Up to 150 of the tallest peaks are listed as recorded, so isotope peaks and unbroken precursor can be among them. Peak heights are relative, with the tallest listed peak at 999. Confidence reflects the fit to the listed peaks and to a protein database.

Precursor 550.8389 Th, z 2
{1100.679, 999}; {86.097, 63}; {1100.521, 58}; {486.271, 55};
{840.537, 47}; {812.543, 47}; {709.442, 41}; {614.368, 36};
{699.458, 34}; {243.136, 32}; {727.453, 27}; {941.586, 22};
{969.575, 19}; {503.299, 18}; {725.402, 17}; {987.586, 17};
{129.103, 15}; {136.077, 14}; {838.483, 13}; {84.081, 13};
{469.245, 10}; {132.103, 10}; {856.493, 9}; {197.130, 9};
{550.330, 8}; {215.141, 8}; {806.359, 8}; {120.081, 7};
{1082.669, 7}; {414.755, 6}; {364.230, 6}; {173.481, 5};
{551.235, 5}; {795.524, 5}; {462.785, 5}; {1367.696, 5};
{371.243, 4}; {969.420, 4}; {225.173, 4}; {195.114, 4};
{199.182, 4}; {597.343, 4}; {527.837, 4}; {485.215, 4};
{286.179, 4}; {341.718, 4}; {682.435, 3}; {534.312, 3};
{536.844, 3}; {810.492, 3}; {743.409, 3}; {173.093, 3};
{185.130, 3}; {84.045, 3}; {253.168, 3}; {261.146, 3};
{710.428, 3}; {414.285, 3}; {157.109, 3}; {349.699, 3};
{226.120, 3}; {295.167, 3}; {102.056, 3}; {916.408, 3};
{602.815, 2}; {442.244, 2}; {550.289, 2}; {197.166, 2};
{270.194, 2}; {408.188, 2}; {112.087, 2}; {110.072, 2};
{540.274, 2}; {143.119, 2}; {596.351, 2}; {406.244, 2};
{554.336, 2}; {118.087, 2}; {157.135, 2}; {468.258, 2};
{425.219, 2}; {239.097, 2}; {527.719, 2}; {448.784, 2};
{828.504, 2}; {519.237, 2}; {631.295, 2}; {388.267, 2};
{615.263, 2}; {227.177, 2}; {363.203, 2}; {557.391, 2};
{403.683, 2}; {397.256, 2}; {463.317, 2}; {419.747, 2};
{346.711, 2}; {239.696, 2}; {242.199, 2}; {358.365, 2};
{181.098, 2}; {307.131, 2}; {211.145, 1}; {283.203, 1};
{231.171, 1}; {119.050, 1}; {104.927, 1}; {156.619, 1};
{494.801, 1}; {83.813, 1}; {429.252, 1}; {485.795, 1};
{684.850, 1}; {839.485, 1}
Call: RLTDKLLEL
Confidence: 99%
Modifications: none | Elemental formula: C49H89N13O15 | Calculated mass: 1099.6601 Da | Precursor error: +2.8 ppm | Matched intensity: 79% | Cleavages seen: 7 of 8 | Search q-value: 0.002 | From protein: Serine/threonine-protein kinase ATR (ATR, Q13535) | Residues: 2217-2225 | Taxon: Homo sapiens | Precursor neutral mass: 1099.663 Da | Stretches of unproven order: R1-L2
Assigned peaks: 84.045: imm E-18, 84.081: imm K-17, 86.097: imm L/I, 102.056: imm E, 112.087: imm R-17, 132.103: y1, 242.199: a2, 243.136: y2-18, 253.168: b2-17, 261.146: y2, 270.194: b2, 364.230: b6^2, 371.243: b3, 468.258: b4-18, 469.245: b4-17, 486.271: b4, 596.351: b5-18, 597.343: b5-17, 614.368: b5, 699.458: a6, 709.442: b6-18, 710.428: b6-17, 727.453: b6, 812.543: a7, 840.537: b7, 941.586: a8, 969.575: b8, 1100.679: precursor

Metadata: In terms of species, the sample is from Homo sapiens. Recorded for this sample: run type: fraction series; strain: SK-N-MC expressing HLA-A*02:01; material: cells; health: Ewing sarcoma; treatment: untreated; extract: HLA class I peptides (bb7.2 immunoprecipitation); fraction: 8. Undigested sample; no protease applied. Data were collected on Orbitrap Fusion.